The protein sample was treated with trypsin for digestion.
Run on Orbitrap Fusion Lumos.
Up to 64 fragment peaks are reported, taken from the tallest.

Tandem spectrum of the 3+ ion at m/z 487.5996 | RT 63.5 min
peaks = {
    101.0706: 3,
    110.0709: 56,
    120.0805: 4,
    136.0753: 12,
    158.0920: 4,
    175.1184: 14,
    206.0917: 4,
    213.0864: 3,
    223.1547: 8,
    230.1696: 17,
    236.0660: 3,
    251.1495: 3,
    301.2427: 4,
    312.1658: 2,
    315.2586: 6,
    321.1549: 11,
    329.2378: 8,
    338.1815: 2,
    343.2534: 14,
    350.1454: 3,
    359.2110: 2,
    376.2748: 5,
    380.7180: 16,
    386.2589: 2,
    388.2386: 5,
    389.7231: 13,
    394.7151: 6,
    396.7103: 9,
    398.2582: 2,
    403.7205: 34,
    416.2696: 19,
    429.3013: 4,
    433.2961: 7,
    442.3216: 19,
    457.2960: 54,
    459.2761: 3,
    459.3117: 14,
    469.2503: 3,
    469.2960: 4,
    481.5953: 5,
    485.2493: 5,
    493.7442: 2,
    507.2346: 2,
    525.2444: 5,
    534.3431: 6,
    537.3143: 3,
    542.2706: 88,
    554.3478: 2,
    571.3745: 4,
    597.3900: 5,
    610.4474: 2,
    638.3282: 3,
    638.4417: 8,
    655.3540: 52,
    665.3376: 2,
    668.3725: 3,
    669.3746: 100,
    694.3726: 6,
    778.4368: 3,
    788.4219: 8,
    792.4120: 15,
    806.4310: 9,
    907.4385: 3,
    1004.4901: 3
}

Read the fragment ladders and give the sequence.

The 3+ precursor at m/z 487.5996 corresponds to a neutral mass of 1459.777 Da.

Beginning at water plus a proton (19.018), read the y ions from the C-terminus:
y1 175.1184: +156.1006 = R
y2 338.1815: +163.0631 = Y
y3 485.2493: +147.0678 = F
y4 542.2706: +57.0213 = G
y5 655.3540: +113.0834 = L/I
y6 792.4120: +137.0580 = H
y7 907.4385: +115.0265 = D
y8 1004.4901: +97.0516 = P
What is left from the last y ion to MH+: 456.29 = possibly A + R, or L/I + N, or Q + V, after taking off the terminal +229.16 (order not shown)

b ladder from the N-terminus, baseline proton = 1.007:
b1 343.2534: +342.2461 = L/I with the terminal +229.16
b2 457.2960: +114.0426 = N
b3 554.3478: +97.0518 = P
b4 669.3746: +115.0268 = D
b5 806.4310: +137.0564 = H

[TMT6plex]-INPDHIGFYR, calculated mass 1459.777 Da, is the peptide that was matched. The ladders do not distinguish L from I.

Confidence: very strong, 99%
Peak annotations: 110.0709 = imm(H), 120.0805 = imm(F), 136.0753 = imm(Y), 158.0920 = y1-NH3+, 175.1184 = y1+, 213.0864 = int(PD), 223.1547 = int(HI-CO), 230.1696 = tag ion, 251.1495 = int(HI), 315.2586 = a1+, 321.1549 = y2-NH3+, 338.1815 = y2+, 343.2534 = b1+, 350.1454 = int(PDH), 394.7151 = b5-H2O++, 396.7103 = y6++, 403.7205 = b5++, 429.3013 = a2+, 457.2960 = b2+, 481.5953 = prec-H2O+++, 485.2493 = y3+, 493.7442 = y8-H2O++, 525.2444 = y4-NH3+, 542.2706 = y4+, 554.3478 = b3+, 638.3282 = y5-NH3+, 655.3540 = y5+, 669.3746 = b4+, 778.4368 = a5+, 788.4219 = b5-H2O+, 792.4120 = y6+, 806.4310 = b5+, 907.4385 = y7+, 1004.4901 = y8+